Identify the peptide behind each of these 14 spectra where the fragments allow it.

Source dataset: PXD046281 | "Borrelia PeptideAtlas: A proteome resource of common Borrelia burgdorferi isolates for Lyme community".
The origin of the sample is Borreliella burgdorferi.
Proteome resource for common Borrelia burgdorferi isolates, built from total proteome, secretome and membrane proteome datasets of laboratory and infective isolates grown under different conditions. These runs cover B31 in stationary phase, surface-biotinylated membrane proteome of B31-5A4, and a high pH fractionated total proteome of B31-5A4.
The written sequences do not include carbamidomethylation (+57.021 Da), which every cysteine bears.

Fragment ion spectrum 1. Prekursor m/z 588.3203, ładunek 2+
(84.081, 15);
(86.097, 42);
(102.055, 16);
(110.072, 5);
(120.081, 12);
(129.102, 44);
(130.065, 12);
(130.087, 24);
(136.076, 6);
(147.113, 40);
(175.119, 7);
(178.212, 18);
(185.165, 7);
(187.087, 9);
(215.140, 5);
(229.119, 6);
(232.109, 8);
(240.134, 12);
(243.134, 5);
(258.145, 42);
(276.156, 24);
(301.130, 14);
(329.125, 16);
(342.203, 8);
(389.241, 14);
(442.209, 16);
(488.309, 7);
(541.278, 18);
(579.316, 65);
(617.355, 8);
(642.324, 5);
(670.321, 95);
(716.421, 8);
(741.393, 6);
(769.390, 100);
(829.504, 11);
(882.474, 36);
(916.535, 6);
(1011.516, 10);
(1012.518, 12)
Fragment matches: 147.113 [y1 +K]; 389.241 [y3 +KN]; 488.309 [y4 +V]; 716.421 [y6 +DL]; 258.145 [b2 +KE]; 129.102 [y1-H2O]; 130.087 [y1-NH3]; 240.134 [b2-H2O]; 442.209 [b4-H2O]; 670.321 [b6-H2O]; 769.390 [b7-H2O]; 1011.516 [b9-H2O]; 1012.518 [b9-NH3]; 579.316 [precursor-H2O++]; 229.119 [internal DL]; 84.081 [Imm-K-NH3]; 86.097 [Imm-L/I]; 102.055 [Imm-E]
Leading candidate: KESN(+0.98)DLVKNK
Match probability: 0.90
Alternatives: KESNDLVKNK via the M+1 peak (0.10)
The extra dalton could be deamidation or an isotope peak.
Molecular formula: C49H86N14O19
Calculated mass: 1174.6194 Da
Precursor neutral mass: 1174.626 Da
Order not fixed by the main ion series: K1-E2, S3-N4, D5-L6, K8-N9

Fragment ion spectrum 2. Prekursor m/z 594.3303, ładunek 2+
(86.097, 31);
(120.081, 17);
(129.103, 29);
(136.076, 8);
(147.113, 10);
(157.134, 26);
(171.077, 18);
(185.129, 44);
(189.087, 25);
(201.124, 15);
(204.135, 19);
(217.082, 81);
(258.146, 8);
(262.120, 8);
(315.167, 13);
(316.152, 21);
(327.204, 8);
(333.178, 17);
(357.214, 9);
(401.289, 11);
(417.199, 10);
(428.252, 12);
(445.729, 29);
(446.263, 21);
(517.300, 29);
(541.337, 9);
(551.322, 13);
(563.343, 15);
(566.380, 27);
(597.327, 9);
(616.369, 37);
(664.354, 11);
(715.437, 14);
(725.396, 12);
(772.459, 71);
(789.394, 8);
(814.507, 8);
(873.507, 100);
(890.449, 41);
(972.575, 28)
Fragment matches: nothing assigned
Leading candidate: none found
Precursor neutral mass: 1186.646 Da

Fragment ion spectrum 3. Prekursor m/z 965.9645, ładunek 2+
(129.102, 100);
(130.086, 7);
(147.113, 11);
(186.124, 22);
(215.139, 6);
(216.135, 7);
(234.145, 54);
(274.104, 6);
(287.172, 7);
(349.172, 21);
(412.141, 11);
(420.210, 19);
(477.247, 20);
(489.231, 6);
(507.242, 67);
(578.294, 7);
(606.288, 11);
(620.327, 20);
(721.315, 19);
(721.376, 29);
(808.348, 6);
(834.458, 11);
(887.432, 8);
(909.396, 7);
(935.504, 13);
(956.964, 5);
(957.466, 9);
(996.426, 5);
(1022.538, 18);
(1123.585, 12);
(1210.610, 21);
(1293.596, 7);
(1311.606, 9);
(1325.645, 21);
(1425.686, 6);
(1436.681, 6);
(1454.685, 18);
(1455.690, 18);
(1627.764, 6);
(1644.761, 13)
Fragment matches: nothing assigned
Leading candidate: no peptide assigned
Precursor neutral mass: 1929.914 Da

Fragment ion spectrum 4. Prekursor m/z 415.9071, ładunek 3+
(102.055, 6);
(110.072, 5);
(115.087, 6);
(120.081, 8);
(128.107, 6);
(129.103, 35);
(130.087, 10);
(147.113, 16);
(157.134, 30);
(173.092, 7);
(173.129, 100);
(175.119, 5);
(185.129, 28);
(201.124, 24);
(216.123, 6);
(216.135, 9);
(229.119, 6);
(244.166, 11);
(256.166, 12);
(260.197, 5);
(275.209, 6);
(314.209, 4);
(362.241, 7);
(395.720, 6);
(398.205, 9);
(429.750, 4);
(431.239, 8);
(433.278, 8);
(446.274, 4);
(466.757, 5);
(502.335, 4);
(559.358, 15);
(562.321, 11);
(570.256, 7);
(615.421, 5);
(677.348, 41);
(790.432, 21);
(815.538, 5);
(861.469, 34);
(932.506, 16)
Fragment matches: 147.113 [y1 +K]; 502.335 [y4 +KLN]; 615.421 [y5 +I]; 201.124 [b2 +SL]; 314.209 [b3 +L]; 129.103 [y1-H2O]; 130.087 [y1-NH3]; 173.129 [a2]
Leading candidate: SLLDW(+15.99)IKLNK
Match probability: 0.90
Molecular formula: C58H96N14O16
Calculated mass: 1244.7129 Da
Precursor neutral mass: 1244.699 Da
Order not fixed by the main ion series: S1-L2, D4-W5, K7-N9

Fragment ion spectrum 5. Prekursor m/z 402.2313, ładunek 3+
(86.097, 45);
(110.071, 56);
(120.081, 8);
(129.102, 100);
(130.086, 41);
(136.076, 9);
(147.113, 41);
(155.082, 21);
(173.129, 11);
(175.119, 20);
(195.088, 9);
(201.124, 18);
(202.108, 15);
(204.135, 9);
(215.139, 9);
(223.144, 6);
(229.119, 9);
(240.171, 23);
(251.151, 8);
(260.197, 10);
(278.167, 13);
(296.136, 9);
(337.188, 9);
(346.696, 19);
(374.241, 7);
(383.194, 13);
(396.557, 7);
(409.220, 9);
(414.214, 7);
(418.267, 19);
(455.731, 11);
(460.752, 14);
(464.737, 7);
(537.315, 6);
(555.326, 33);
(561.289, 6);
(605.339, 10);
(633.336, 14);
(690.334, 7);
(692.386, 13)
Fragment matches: nothing assigned
Leading candidate: no confident match
Precursor neutral mass: 1203.672 Da

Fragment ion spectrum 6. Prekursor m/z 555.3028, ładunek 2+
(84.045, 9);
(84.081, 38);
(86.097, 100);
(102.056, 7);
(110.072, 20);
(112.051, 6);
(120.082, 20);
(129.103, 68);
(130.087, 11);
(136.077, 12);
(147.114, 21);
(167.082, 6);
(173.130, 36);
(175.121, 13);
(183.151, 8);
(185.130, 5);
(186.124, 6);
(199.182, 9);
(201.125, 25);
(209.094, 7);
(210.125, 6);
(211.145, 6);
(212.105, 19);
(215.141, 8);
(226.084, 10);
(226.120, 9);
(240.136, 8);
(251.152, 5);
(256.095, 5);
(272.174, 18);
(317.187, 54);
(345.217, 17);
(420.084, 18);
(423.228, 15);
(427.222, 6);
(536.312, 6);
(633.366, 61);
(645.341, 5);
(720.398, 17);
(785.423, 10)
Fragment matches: 147.114 [y1 +K]; 423.228 [y3 +FE]; 536.312 [y4 +I]; 633.366 [y5 +P]; 317.187 [y5++]; 720.398 [y6 +S]; 129.103 [y1-H2O]; 130.087 [y1-NH3]; 173.130 [internal LS-CO]; 183.151 [internal PI-CO]; 201.125 [internal LS]; 211.145 [internal PI]; 84.045 [Imm-E-H2O]; 84.081 [Imm-K-NH3]; 86.097 [Imm-L/I]; 102.056 [Imm-E]; 120.082 [Imm-F]
Leading candidate: KM(+15.99)LSPIFEK via the M+1 peak
Match probability: 0.90
Molecular formula: C51H85N11O14S
Calculated mass: 1107.5998 Da
Precursor neutral mass: 1108.591 Da (M+1 peak)
Order not fixed by the main ion series: K1-L3, F7-E8

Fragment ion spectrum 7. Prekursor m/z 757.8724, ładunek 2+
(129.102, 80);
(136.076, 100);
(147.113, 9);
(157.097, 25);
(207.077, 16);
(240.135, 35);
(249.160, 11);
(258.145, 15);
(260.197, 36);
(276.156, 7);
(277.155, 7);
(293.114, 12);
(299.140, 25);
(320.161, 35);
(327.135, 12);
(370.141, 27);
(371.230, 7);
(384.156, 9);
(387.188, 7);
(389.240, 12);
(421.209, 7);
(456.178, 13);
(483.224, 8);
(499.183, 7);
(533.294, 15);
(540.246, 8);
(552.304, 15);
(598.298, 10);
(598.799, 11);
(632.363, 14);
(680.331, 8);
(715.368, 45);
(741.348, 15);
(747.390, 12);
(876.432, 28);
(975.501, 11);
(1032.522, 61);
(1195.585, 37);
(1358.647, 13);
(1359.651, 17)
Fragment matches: 147.113 [y1 +K]; 276.156 [y2 +E]; 533.294 [y4 +KE]; 632.363 [y5 +V]; 747.390 [y6 +D]; 876.432 [y7 +E]; 975.501 [y8 +V]; 1032.522 [y9 +G]; 1195.585 [y10 +Y]; 598.298 [y10++]; 1358.647 [y11 +Y]; 129.102 [y1-H2O]; 258.145 [y2-H2O]; 387.188 [y3-H2O]; 157.097 [internal GV]; 299.140 [internal YY-CO]; 320.161 [internal YGV]; 327.135 [internal YY]; 384.156 [internal YYG]; 483.224 [internal YYGV]; 136.076 [Imm-Y]; 598.799 [y10++ iso1]; 1359.651 [y11 iso1]
Leading candidate: (+42.01)-IYYGVEDVKEEK via the M+1 peak
Match probability: 0.90
Molecular formula: C69H104N14O24
Calculated mass: 1512.7348 Da
Precursor neutral mass: 1513.730 Da (M+1 peak)
Order not fixed by the main ion series: K9-E10

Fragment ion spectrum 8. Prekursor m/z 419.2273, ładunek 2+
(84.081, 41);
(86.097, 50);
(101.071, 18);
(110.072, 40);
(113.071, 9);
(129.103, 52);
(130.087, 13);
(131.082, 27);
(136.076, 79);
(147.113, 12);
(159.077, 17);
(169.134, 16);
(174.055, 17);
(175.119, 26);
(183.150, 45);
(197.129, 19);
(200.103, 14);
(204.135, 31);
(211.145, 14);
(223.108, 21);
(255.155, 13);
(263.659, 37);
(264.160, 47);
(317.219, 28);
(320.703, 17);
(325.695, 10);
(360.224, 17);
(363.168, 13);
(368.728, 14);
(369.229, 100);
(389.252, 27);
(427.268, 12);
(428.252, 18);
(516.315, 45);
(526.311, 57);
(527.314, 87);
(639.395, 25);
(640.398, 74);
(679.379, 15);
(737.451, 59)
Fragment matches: 147.113 [y1 +K]; 204.135 [y2 +G]; 317.219 [y3 +I]; 129.103 [y1-H2O]; 130.087 [y1-NH3]; 264.160 [a2]; 84.081 [Imm-K-NH3]; 86.097 [Imm-L/I]; 136.076 [Imm-Y]
Leading candidate: KYN(+0.98)NIGK
Match probability: 0.55
Alternatives: KYNN(+0.98)IGK (0.45)
Positional isomers that this scan does not fully resolve.
Precursor neutral mass: 836.440 Da

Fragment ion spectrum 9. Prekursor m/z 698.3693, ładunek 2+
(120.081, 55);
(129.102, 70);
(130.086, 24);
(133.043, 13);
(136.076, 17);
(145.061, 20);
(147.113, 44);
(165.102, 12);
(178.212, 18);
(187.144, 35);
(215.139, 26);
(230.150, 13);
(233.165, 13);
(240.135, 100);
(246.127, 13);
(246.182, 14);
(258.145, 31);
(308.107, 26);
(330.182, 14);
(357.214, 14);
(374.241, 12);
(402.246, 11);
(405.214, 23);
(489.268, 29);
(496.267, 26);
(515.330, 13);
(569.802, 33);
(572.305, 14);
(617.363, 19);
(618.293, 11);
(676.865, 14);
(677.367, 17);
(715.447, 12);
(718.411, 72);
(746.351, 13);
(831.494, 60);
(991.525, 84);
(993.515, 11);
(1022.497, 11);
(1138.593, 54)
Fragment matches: nothing assigned
Leading candidate: not identified
Precursor neutral mass: 1394.724 Da

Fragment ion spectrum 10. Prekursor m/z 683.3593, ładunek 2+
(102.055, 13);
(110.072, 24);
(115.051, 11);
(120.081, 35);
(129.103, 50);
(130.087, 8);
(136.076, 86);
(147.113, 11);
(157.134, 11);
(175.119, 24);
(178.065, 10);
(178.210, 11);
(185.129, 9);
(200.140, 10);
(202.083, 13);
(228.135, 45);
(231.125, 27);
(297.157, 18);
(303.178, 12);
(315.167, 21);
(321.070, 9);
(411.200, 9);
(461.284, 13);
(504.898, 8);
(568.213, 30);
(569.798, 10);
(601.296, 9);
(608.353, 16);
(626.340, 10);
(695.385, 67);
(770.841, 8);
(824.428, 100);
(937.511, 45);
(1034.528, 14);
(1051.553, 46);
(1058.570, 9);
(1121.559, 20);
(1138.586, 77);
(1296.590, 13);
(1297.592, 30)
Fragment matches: 175.119 [y1 +R]; 461.284 [y4 +ASK]; 608.353 [y5 +F]; 695.385 [y6 +S]; 824.428 [y7 +E]; 937.511 [y8 +L]; 1051.553 [y9 +N]; 1138.586 [y10 +S]; 569.798 [y10++]; 626.340 [y11++ +L]; 1034.528 [y9-NH3]; 1121.559 [y10-NH3]; 200.140 [internal NL-CO]; 202.083 [internal SN]; 228.135 [internal NL]; 297.157 [internal LSN-H2O]; 315.167 [internal LSN]; 102.055 [Imm-E]; 120.081 [Imm-F]
Leading candidate: (+42.01)-ALSNLESFASKR via the M+1 peak
Match probability: 0.90
Molecular formula: C59H97N17O20
Calculated mass: 1363.7096 Da
Precursor neutral mass: 1364.704 Da (M+1 peak)
Order not fixed by the main ion series: A9-K11

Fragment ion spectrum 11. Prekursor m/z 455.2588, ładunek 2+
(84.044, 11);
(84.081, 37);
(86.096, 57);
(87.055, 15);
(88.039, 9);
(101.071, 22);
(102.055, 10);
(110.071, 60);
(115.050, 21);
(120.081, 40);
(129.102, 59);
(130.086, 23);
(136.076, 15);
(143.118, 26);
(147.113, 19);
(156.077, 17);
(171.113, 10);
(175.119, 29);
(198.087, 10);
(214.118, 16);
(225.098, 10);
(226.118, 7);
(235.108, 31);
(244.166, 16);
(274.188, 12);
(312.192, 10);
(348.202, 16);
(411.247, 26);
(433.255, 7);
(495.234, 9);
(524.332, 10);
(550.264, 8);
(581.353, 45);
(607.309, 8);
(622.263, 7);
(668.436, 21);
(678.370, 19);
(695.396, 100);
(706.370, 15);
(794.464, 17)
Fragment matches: 175.119 [y1 +R]; 274.188 [y2 +V]; 411.247 [y3 +H]; 524.332 [y4 +L]; 581.353 [y5 +G]; 695.396 [y6 +N]; 348.202 [y6++]; 794.464 [y7 +V]; 678.370 [y6-NH3]; 143.118 [internal GL-CO]; 171.113 [internal GL]; 214.118 [internal VN]; 86.096 [Imm-L/I]; 87.055 [Imm-N]; 110.071 [Imm-H]
Leading candidate: (+42.01)-AVNGLHVR via the M+2 peak
Match probability: 0.90
Molecular formula: C39H66N14O11
Calculated mass: 906.5035 Da
Precursor neutral mass: 908.503 Da (M+2 peak)
Order not fixed by the main ion series: none

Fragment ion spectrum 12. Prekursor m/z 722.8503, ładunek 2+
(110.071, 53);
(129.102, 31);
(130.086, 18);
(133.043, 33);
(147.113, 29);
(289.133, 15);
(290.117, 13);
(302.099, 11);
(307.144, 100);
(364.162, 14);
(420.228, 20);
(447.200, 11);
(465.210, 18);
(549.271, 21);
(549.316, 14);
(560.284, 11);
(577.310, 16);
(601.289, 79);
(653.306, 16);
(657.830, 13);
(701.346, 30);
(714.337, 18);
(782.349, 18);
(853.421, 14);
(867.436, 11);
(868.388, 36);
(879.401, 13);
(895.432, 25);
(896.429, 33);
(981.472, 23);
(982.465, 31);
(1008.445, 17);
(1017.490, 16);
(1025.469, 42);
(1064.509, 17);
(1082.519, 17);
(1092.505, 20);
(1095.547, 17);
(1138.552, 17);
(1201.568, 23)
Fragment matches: 147.113 [y1 +K]; 601.289 [y5]; 982.465 [y8 +MHI]; 981.472 [b7]; 1082.519 [b8 +T]; 129.102 [y1-H2O]; 130.086 [y1-NH3]; 447.200 [y4-NH3]; 1064.509 [b8-H2O]; 714.337 [precursor-NH3++]; 110.071 [Imm-H]
Leading candidate: (+42.01)-YEKMHIHTESK
Match probability: 0.99
Molecular formula: C63H97N17O20S
Calculated mass: 1443.6816 Da
Precursor neutral mass: 1443.686 Da
Order not fixed by the main ion series: Y1-K3, M4-I6, E9-S10

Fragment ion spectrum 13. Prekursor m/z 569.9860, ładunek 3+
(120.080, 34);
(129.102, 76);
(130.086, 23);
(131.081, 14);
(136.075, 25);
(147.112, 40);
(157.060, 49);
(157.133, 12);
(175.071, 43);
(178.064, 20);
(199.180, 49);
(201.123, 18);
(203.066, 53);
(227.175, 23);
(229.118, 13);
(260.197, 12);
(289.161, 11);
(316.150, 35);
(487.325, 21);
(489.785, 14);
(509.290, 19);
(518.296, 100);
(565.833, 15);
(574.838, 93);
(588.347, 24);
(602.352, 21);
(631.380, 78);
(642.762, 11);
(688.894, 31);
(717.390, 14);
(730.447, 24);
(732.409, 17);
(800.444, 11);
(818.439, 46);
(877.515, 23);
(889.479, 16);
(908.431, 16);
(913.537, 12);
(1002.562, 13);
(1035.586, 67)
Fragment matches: 147.112 [y1 +K]; 260.197 [y2 +I]; 487.325 [y4 +LN]; 602.352 [y5 +D]; 730.447 [y6 +K]; 877.515 [y7 +F]; 489.785 [y8++ +T]; 1035.586 [y9 +G]; 518.296 [y9++]; 574.838 [y10++ +I]; 631.380 [y11++ +L]; 688.894 [y12++ +D]; 732.409 [y13++ +S]; 129.102 [y1-H2O]; 130.086 [y1-NH3]; 509.290 [y9-H2O++]; 565.833 [y10-H2O++]; 175.071 [internal SD-CO]; 199.180 [internal LI-CO]; 201.123 [internal DL-CO]; 203.066 [internal SD]; 227.175 [internal LI]; 229.118 [internal DL]; 316.150 [internal SDL]; 120.080 [Imm-F]
Leading candidate: (+42.01)-AKSDLIGTFKDLNIK via the M+3 peak
Match probability: 0.90
Molecular formula: C77H129N19O24
Calculated mass: 1703.9458 Da
Precursor neutral mass: 1706.936 Da (M+3 peak)
Order not fixed by the main ion series: A1-K2, L12-N13

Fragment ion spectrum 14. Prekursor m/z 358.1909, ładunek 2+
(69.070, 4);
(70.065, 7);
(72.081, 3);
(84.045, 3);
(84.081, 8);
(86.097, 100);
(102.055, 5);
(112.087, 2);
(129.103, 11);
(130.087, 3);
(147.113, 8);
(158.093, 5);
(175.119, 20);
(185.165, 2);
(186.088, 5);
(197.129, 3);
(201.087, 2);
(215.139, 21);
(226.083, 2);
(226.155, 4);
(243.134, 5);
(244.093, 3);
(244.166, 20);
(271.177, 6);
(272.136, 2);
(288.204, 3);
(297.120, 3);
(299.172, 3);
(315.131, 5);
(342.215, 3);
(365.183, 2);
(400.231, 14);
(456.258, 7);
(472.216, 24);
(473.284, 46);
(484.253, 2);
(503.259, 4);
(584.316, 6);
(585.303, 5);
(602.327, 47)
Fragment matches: 175.119 [y1 +R]; 288.204 [y2 +L]; 473.284 [y5 +GAG]; 602.327 [y6 +E]; 158.093 [y1-NH3]; 271.177 [y2-NH3]; 456.258 [y5-NH3]; 584.316 [y6-H2O]; 585.303 [y6-NH3]; 186.088 [internal GAG]; 299.172 [internal GAGL]; 315.131 [internal EGAG]; 84.045 [Imm-E-H2O]; 86.097 [Imm-L/I]; 102.055 [Imm-E]; 112.087 [Imm-R-NH3]
Leading candidate: (+42.01)-AEGAGLR
Match probability: 0.99
Molecular formula: C29H50N10O11
Calculated mass: 714.3661 Da
Precursor neutral mass: 714.367 Da
Order not fixed by the main ion series: G3-G5